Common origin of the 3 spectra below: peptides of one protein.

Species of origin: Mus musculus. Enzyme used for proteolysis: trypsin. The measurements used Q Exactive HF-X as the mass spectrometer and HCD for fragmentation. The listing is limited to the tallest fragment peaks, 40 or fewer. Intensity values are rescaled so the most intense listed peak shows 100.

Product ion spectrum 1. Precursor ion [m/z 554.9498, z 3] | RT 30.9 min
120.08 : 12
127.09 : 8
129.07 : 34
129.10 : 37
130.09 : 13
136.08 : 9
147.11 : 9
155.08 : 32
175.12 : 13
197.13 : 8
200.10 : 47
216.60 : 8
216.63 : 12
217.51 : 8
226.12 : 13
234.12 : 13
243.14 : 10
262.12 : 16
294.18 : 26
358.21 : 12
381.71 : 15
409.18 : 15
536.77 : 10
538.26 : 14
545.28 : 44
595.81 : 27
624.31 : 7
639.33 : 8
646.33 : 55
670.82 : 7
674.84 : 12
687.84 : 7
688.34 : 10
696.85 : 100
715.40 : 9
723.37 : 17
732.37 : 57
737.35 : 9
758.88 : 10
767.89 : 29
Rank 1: GAAATTTPTEHRFFR
Reliability: very high, 99%
Marked peaks: 696.85 y11^2+; 732.37 y12^2+; 646.33 y10^2+; 200.10 b3; 545.28 y8^2+; 129.07 b2; 767.89 y13^2+; 595.81 y9^2+; 723.37 y12-18^2+; 381.71 y5^2+; 175.12 y1; 120.08 imm F; 536.77 y8-17^2+; 688.34 y11-17^2+; 758.88 y13-18^2+; 687.84 y11-18^2+

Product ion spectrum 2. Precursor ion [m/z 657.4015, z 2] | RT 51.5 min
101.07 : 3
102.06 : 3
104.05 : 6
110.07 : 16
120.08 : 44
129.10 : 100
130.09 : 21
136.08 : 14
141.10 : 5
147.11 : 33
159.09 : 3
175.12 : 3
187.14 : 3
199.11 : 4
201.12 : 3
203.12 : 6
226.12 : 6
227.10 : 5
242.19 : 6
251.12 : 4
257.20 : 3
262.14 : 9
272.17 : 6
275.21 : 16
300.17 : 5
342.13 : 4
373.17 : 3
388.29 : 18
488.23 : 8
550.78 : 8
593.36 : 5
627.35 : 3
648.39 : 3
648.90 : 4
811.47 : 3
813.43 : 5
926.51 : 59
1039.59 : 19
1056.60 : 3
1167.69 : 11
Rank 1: LWLRIEDIKK
Reliability: very high, 99%
Marked peaks: 129.10 y1-18; 926.51 b7; 147.11 y1; 130.09 y1-17; 1039.59 b8; 388.29 y3; 275.21 y2; 1167.69 b9; 242.19 int. IK; 272.17 a2; 300.17 b2; 648.90 precursor-18^2+ M+1; 257.20 y2-18; 648.39 precursor-18^2+; 102.06 imm E; 159.09 imm W

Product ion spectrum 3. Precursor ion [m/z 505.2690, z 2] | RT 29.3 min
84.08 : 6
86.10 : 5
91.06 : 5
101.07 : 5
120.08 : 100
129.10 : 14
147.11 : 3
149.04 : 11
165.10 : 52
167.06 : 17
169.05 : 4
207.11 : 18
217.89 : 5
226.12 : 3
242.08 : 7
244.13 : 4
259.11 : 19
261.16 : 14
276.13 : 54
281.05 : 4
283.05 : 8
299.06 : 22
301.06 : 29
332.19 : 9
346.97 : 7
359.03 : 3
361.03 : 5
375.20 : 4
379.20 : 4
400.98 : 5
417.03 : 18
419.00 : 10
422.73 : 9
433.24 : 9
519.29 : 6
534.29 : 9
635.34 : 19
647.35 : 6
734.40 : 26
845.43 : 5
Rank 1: FQVTTTANK
Reliability: very high, 99%
Marked peaks: 120.08 imm F; 276.13 b2; 734.40 y7; 259.11 b2-17; 635.34 y6; 261.16 y2; 129.10 y1-18; 534.29 y5; 433.24 y4; 332.19 y3; 422.73 y8-18^2+; 84.08 imm K-17; 845.43 y8-17; 101.07 imm Q; 244.13 y2-17; 147.11 y1

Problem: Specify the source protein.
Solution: Serine/threonine-protein kinase WNK1 (Wnk1, P83741).